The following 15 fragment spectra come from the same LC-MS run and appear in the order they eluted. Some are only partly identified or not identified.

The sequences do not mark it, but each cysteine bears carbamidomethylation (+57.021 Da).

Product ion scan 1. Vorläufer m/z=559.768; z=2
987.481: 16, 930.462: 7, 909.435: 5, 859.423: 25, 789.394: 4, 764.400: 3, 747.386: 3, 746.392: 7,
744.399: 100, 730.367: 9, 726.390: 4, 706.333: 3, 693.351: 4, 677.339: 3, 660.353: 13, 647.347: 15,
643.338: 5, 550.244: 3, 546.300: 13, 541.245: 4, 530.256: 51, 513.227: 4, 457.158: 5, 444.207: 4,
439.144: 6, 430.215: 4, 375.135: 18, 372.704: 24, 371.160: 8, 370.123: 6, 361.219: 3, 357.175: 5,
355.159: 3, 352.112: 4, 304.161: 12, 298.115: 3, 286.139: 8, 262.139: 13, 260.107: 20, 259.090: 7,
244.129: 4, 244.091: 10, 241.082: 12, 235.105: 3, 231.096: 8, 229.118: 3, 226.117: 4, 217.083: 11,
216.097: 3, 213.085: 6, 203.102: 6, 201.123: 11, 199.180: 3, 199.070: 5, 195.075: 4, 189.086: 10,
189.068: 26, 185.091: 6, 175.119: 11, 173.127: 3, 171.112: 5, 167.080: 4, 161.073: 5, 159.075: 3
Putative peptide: no reliable match

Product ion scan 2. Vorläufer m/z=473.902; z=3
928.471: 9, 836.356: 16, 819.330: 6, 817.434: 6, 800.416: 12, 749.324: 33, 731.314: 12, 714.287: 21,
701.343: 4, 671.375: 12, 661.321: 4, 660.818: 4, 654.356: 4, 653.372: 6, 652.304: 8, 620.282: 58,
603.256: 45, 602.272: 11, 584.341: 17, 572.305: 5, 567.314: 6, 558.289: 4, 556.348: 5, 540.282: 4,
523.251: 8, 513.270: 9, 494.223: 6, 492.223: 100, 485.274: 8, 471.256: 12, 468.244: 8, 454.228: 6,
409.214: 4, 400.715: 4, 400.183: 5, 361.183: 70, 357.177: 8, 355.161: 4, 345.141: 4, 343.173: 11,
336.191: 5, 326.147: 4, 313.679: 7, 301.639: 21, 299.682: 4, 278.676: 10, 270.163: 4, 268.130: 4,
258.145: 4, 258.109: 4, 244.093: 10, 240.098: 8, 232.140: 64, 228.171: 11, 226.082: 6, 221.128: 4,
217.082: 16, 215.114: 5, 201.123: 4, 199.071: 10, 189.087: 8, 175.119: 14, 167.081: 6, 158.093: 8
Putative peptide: none found

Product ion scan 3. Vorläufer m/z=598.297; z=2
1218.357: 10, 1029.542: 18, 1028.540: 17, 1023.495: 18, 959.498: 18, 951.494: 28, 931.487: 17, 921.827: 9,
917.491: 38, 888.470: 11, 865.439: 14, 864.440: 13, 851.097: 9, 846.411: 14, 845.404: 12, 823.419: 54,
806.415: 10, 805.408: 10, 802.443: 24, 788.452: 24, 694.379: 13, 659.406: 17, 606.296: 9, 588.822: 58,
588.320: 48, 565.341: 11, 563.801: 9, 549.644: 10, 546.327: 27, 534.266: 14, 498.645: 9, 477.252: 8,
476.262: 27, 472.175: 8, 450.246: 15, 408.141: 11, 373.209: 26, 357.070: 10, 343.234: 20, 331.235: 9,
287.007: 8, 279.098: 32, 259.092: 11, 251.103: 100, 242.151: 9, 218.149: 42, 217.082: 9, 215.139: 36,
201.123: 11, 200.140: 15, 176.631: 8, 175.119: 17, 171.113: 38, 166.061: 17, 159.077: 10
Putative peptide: DYEELGDVKK
Probability correct: 50%
Explained peaks:
ion	m/z
a2	251.103
y8	917.491
b2	279.098
y5	546.327
y7	788.452
y6	659.406
y8-H2O 2+	450.246
b3	408.141

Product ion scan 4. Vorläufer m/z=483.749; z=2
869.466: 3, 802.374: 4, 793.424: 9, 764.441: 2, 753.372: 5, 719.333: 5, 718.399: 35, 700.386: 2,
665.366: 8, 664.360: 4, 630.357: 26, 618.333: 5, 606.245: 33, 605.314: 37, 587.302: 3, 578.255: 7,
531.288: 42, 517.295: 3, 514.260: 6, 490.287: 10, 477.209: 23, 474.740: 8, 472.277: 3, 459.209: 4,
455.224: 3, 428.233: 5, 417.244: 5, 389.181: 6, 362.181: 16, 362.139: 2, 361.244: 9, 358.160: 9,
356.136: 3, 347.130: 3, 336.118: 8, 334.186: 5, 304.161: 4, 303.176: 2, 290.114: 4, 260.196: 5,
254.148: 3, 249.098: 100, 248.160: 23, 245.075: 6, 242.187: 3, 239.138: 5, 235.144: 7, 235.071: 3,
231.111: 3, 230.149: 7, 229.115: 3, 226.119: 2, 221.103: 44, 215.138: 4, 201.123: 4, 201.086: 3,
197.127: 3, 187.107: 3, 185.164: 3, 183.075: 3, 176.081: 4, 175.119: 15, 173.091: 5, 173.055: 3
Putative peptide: not identified

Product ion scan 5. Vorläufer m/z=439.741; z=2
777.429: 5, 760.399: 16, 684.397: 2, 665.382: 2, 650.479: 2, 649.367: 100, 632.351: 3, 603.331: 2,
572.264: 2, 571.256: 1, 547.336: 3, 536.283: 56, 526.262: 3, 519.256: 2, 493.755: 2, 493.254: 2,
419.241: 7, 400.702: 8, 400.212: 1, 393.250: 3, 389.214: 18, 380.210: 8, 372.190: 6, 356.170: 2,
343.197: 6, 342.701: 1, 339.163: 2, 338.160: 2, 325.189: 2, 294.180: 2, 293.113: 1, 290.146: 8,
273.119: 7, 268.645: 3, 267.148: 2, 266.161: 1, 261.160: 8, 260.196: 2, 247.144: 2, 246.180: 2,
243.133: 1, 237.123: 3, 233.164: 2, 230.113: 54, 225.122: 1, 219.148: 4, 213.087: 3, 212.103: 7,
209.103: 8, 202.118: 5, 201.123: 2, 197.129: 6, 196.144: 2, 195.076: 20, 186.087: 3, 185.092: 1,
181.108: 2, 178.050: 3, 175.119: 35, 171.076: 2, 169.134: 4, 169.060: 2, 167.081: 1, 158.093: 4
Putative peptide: no confident match

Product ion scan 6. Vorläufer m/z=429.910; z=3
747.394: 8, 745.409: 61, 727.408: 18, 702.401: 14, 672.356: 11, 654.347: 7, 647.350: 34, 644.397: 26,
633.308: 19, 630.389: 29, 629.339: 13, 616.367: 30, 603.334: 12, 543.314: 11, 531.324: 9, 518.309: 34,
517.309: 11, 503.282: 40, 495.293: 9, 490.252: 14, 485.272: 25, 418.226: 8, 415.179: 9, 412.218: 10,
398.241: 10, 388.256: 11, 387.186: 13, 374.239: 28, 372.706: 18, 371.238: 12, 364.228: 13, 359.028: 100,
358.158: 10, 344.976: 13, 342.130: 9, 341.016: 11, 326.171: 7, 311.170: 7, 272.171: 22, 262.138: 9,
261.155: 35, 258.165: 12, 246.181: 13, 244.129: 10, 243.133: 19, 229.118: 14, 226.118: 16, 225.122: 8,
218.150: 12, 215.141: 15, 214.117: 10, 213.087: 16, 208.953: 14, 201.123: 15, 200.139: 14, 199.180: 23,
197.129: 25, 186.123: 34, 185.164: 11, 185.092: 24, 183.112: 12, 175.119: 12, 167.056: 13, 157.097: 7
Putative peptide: AKETIEIELNK
Probability correct: 99%
Share of listed intensity explained: 26% | Stretches of unproven order: A1-K2, E3-I5, N10-K11
Explained peaks:
ion	m/z
y6	745.409
y4	503.282
y2	261.155
y5	616.367
y3	374.239
y4-H2O	485.272
b2	200.139
b2-NH3	183.112
b6	672.356
b5	543.314
y2-NH3	244.129
b4-H2O	412.218
b3-H2O	311.170
b6-H2O	654.347

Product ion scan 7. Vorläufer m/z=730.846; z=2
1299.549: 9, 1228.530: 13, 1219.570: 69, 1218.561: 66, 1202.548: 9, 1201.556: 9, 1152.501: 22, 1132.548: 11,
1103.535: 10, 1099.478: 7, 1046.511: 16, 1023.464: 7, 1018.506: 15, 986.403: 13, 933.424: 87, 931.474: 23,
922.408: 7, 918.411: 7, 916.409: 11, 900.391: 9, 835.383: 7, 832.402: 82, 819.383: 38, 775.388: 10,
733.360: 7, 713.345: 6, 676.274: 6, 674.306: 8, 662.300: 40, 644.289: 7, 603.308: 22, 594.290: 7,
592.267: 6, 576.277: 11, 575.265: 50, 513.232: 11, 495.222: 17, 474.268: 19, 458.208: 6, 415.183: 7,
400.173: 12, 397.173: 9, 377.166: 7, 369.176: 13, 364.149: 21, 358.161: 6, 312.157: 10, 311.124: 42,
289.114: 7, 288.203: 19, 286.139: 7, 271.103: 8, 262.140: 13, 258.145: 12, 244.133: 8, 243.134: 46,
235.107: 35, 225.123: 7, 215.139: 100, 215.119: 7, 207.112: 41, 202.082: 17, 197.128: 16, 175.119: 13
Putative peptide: unassigned
A peptide near this m/z would explain some peaks: ELSNSVGLSPTDDK (2+), giving b2 243.134, y2 262.140, y3 377.166, y5 575.265, y6 662.300, y7 775.388, y8 832.402, y9 931.474, y10 1018.506, y11 1132.548

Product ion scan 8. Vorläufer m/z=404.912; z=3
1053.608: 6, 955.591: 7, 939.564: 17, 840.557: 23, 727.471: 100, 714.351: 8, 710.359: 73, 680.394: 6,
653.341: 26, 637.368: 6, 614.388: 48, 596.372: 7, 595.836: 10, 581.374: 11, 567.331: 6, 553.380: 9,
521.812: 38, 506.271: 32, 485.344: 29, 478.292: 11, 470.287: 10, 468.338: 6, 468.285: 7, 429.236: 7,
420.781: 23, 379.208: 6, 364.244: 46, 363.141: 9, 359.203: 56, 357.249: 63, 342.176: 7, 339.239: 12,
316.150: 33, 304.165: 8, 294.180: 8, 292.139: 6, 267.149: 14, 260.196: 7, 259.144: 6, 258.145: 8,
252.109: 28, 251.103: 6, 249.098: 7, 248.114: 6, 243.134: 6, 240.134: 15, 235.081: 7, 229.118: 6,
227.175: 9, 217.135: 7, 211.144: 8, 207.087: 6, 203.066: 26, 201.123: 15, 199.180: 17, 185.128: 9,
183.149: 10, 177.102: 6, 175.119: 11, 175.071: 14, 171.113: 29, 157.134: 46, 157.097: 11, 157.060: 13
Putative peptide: no peptide assigned
A peptide near this m/z would explain some peaks: VGFFPSR (2+), giving b2 157.097, y1 175.119, b3 304.165, y3 359.203, y4 506.271, y5 653.341, y6 710.359

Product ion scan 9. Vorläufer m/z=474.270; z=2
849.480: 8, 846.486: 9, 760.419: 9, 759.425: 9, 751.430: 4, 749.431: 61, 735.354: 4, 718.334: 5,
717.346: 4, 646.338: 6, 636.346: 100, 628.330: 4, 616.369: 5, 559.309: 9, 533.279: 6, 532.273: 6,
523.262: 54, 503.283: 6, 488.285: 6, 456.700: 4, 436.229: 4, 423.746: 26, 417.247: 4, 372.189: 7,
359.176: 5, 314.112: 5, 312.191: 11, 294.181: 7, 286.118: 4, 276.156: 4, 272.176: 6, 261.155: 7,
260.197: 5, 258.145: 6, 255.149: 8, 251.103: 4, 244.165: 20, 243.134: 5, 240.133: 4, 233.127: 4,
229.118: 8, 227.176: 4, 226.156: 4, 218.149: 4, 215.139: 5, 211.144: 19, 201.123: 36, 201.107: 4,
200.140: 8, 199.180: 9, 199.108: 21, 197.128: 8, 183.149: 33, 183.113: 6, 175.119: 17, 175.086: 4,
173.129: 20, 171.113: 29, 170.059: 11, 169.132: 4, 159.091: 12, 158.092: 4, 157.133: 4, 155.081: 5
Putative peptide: unidentified

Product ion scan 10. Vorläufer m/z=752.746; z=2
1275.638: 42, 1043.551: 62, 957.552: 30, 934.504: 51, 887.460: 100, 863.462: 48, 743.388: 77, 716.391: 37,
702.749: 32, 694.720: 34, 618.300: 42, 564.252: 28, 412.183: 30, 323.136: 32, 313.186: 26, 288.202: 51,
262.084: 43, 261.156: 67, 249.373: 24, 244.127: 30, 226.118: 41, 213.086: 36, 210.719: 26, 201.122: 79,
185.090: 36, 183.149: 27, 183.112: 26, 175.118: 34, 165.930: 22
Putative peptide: no confident match

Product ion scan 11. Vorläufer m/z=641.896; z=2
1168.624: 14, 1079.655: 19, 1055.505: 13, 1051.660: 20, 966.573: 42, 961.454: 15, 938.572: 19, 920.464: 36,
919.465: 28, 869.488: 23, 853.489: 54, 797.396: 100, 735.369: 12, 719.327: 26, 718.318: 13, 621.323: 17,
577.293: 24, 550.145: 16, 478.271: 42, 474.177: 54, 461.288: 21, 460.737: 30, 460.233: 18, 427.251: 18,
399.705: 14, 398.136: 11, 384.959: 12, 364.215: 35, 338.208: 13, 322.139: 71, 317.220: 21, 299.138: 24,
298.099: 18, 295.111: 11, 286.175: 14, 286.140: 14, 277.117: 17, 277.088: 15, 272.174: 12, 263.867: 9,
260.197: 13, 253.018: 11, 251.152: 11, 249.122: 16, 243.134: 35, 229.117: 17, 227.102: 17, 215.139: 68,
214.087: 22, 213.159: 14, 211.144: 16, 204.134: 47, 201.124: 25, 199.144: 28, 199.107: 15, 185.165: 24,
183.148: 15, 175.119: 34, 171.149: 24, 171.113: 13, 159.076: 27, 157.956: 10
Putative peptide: none found

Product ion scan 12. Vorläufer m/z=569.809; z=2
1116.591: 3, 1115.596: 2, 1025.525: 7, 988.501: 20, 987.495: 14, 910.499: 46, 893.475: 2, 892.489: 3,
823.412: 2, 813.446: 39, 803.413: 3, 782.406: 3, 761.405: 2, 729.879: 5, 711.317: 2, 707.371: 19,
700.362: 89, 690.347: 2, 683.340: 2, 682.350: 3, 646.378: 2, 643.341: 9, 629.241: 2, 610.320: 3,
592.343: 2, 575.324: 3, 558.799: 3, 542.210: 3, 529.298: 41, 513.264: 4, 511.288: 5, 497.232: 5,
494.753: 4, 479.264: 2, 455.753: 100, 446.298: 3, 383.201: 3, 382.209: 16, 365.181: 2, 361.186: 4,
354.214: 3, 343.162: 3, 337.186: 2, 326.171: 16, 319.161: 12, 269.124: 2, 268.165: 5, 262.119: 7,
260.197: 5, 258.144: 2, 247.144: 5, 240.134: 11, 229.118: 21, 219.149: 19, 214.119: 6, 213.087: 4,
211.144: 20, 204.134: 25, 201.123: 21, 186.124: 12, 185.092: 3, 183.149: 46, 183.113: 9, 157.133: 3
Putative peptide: no confident match
A peptide near this m/z would explain some peaks: VFNVEKPEDAESVLK (3+), giving b2 247.144, y2 260.197, b3 361.186, y4 446.298, y6 646.378, y7 761.405, y9 987.495, y10 1115.596

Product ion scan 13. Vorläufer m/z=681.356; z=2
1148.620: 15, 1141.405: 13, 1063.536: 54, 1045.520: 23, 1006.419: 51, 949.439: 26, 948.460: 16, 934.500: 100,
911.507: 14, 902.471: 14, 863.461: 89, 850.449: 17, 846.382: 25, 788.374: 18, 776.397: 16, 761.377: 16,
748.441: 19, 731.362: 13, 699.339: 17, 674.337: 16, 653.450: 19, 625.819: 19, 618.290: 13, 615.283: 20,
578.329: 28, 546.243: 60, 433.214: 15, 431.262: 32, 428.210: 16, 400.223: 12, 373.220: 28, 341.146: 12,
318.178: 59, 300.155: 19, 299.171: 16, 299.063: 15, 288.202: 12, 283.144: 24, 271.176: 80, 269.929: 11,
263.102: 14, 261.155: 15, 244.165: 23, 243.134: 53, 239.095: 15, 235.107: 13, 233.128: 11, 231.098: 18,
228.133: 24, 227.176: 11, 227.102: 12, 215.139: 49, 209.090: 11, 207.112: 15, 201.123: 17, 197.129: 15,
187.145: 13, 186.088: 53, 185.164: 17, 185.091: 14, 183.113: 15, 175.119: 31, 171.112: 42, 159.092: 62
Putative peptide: no confident match

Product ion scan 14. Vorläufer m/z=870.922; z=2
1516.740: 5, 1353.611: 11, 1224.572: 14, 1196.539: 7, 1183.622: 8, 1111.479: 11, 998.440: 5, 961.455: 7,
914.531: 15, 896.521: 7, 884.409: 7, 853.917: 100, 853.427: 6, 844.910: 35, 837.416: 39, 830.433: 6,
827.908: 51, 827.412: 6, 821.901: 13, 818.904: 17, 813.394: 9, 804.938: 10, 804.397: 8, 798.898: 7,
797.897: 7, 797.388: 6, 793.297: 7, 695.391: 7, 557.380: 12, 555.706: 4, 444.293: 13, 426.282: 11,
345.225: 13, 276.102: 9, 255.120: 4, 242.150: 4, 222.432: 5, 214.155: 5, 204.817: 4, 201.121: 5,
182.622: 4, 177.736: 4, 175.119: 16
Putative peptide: no confident match

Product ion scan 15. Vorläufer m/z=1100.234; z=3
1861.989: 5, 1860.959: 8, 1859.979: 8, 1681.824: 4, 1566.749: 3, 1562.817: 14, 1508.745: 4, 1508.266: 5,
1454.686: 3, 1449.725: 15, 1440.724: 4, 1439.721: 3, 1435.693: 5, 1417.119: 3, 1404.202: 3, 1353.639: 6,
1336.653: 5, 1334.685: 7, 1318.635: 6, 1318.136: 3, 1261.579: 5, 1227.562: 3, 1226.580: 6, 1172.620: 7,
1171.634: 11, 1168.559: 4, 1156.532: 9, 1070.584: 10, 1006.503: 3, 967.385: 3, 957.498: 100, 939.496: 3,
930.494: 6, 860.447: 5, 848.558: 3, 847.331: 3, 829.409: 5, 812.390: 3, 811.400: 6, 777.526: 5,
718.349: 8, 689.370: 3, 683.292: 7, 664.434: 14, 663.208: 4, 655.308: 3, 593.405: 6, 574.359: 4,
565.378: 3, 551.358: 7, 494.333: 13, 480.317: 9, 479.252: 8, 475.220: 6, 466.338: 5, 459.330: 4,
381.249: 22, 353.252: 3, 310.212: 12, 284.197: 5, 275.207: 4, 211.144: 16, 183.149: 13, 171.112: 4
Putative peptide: not identified

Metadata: Derived from Aquifex aeolicus. Experimental condition: strain: VF5; material: cells; medium: SME mineral medium with thiosulfate under H2/CO2; time: late exponential phase; extract: total protein extract (5% SDS), S-Trap digestion. The digestion used trypsin. For these measurements the instrument was Q Exactive and fragmentation was done by HCD.